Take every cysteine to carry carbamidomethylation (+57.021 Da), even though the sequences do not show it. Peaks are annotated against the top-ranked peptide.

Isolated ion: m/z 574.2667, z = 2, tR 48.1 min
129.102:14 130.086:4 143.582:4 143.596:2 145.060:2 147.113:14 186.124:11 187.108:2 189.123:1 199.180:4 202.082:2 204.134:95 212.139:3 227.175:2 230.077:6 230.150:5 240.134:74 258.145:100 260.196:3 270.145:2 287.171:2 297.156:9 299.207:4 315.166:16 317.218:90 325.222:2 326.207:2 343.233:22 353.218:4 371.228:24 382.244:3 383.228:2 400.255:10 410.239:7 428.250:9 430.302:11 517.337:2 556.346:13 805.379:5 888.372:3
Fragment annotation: no ion series assigned
Proposed peptides: no confident match
Neutral mass: 1146.519 Da

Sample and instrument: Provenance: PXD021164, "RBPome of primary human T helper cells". The material is from Homo sapiens. The sample: material: CD4+ T helper cells (TH0 culture); treatment: UV crosslinking; extract: oligo-dT RNA interactome capture eluate, RNase treated. Protease for the digest: trypsin. Mass spectrometer: Q Exactive HF. Fragmentation method: HCD.